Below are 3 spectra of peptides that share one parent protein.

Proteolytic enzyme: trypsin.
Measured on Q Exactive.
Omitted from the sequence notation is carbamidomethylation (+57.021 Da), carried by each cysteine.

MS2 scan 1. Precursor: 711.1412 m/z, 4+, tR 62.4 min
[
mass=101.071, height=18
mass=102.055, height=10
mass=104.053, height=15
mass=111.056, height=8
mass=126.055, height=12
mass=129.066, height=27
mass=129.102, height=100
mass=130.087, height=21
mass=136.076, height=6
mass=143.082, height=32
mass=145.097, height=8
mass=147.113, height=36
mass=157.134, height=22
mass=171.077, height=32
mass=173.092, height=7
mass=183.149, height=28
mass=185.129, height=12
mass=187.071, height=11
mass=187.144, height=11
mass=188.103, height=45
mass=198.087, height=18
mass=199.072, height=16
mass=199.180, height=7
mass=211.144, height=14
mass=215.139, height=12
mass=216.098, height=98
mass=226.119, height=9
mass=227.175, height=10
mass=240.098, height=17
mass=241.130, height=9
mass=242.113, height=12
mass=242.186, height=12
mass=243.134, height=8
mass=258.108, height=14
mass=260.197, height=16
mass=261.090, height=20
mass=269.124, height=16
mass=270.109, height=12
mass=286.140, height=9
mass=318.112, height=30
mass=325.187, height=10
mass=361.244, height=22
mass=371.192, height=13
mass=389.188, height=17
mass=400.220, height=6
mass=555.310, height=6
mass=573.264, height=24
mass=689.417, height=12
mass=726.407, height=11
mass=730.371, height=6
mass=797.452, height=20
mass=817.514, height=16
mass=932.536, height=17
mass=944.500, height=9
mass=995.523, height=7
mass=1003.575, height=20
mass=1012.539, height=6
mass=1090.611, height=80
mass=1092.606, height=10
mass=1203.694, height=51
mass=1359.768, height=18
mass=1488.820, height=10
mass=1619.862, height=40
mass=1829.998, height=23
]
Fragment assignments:
147.113: y_1
260.197: y_2
361.244: y_3
689.417: y_6
817.514: y_7
932.536: y_8
1003.575: y_9
1090.611: y_10
1203.694: y_11
1359.768: y_13
1488.820: y_14
1619.862: y_15
1829.998: y_17
216.098: b_2
400.220: b_4
1012.539: b_9
129.102: y_1-H2O
130.087: y_1-NH3
242.186: y_2-H2O
198.087: b_2-H2O
199.072: b_2-NH3
269.124: b_3-H2O
270.109: b_3-NH3
995.523: b_9-NH3
188.103: a_2
145.097: internal TA-CO
157.134: internal AI-CO
173.092: internal TA
183.149: internal PI-CO
185.129: internal AI
187.071: internal EG
187.144: internal TI-CO
211.144: internal PI
215.139: internal TI
240.098: internal EQ-H2O
243.134: internal IE
258.108: internal EQ
261.090: internal ME
286.140: internal EGV
318.112: internal MEG
325.187: internal NPI
371.192: internal IEQ
101.071: immonium Q
102.055: immonium E
104.053: immonium M
Proposed peptides:
1. NTAIEQLKNPIMEGVLSADKNTITIK | 99%

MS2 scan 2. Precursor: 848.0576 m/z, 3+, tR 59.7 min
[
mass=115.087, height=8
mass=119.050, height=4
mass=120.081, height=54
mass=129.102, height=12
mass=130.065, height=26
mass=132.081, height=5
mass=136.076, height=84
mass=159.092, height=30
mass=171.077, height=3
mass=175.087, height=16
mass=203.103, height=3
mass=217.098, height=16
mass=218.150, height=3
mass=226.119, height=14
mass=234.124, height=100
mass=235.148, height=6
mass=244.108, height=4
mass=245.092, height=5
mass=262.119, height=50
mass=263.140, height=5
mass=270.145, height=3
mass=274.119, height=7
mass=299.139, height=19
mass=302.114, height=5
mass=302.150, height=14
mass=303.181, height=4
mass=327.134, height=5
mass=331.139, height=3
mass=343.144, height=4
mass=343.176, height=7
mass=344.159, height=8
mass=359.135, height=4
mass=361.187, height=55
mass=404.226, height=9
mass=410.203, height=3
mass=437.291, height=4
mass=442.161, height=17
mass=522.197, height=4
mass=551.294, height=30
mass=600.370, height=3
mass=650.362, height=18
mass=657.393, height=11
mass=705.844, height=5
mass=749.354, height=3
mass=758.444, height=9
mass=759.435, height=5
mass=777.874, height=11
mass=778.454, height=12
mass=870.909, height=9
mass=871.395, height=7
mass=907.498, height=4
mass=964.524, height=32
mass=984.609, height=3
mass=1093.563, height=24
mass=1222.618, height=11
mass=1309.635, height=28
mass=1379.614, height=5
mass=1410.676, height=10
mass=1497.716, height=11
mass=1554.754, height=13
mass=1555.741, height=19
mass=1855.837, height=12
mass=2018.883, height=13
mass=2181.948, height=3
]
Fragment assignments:
303.181: y_2
404.226: y_3
551.294: y_4
650.362: y_5
778.454: y_6
907.498: y_7
964.524: y_8
1093.563: y_9
1222.618: y_10
1309.635: y_11
1410.676: y_12
705.844: y_12²⁺
1497.716: y_13
749.354: y_13²⁺
1554.754: y_14
777.874: y_14²⁺
870.909: y_15²⁺
1855.837: y_16
2018.883: y_17
2181.948: y_18
262.119: b_2
361.187: b_3
244.108: b_2-H2O
245.092: b_2-NH3
343.176: b_3-H2O
344.159: b_3-NH3
234.124: a_2
263.140: internal VY
274.119: internal DW-CO
299.139: internal YY-CO
302.114: internal DW
327.134: internal YY
331.139: internal WGS
359.135: internal DWG
442.161: internal YYD
522.197: internal YDWG
120.081: immonium F
136.076: immonium Y
159.092: immonium W
Proposed peptides:
1. NFVYYDWGSTSEEGEKVFTRQ | 99%

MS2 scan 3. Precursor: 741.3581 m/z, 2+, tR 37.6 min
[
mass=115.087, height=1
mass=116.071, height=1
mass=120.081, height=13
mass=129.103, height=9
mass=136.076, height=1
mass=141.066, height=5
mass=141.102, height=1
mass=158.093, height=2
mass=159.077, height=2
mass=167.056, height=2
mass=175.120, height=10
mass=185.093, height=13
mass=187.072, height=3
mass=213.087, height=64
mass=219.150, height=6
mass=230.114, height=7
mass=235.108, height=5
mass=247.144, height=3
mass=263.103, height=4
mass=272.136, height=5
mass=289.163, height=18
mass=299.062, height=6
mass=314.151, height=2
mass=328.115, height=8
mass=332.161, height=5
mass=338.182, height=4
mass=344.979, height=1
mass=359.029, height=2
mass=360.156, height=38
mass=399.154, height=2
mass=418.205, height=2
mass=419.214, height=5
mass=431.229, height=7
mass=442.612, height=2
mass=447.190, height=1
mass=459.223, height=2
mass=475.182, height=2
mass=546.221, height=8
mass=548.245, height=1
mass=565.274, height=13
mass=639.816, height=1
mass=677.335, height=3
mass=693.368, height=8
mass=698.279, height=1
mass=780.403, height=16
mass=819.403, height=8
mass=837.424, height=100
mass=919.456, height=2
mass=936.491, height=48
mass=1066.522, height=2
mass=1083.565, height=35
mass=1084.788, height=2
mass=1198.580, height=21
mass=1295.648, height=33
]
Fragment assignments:
175.120: y_1
289.163: y_2
418.205: y_3
565.274: y_4
693.368: y_5
780.403: y_6
837.424: y_7
419.214: y_7²⁺
936.491: y_8
1083.565: y_9
1198.580: y_10
1295.648: y_11
187.072: b_2
399.154: b_4
546.221: b_5
459.223: b_9²⁺
158.093: y_1-NH3
272.136: y_2-NH3
548.245: y_4-NH3
639.816: y_11-NH3²⁺
159.077: a_2
185.093: internal DP-CO
213.087: internal DP
219.150: internal FV-CO
235.108: internal DF-CO
247.144: internal FV
263.103: internal DF
328.115: internal DPD
360.156: internal PDF
475.182: internal DPDF
120.081: immonium F
Proposed peptides:
1. ADPDFVGSKFENR | 99%

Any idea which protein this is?
Lipoprotein (TPHV1_20209, A0A0B7GVU3, Treponema phagedenis).

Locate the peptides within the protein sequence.
ADPDFVGSKFENR (72-84), NTAIEQLKNPIMEGVLSADKNTITIK (202-227), NFVYYDWGSTSEEGEKVFTRQ (228-248).

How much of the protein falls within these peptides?
60 of 248 residues covered (24%).